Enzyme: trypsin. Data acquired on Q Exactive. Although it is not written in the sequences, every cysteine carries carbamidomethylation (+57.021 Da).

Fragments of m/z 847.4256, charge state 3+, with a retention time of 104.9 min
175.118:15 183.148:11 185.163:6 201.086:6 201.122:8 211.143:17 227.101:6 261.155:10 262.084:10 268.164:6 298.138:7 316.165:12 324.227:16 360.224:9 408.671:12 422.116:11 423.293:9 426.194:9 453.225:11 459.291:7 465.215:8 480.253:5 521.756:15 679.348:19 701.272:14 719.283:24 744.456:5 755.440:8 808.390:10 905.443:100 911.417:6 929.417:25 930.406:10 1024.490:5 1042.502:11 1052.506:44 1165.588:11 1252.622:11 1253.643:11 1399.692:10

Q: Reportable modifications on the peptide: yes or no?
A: No modification to report.

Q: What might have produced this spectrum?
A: TCCPSIPIIVFSLFPEAQYAAR
Confidence: very high, 99%

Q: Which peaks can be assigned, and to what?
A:
m/z 175.118: y1+
m/z 183.148: IP-CO internal
m/z 201.086: EA internal
m/z 201.122: SI internal
m/z 211.143: IP internal
m/z 227.101: PE internal
m/z 262.084: b2+
m/z 298.138: PEA internal
m/z 324.227: IPI internal
m/z 360.224: IVF internal
m/z 422.116: b3+
m/z 423.293: PIIV internal
m/z 426.194: PEAQ internal
m/z 453.225: y8++
m/z 480.253: y4+
m/z 679.348: y6+
m/z 701.272: b6-H2O+
m/z 719.283: b6+
m/z 808.390: y7+
m/z 905.443: y8+
m/z 929.417: b8+
m/z 1024.490: b9-H2O+
m/z 1042.502: b9+
m/z 1052.506: y9+
m/z 1165.588: y10+
m/z 1252.622: y11+
m/z 1399.692: y12+

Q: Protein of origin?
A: Putative Fimbriae Z protein (NITMOv2_3919, A0A0K2GHG9), residues 71 to 92.

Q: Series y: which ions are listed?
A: y1, y4, y6, y7, y8, y9, y10, y11 and y12.

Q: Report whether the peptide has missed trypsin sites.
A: No missed sites.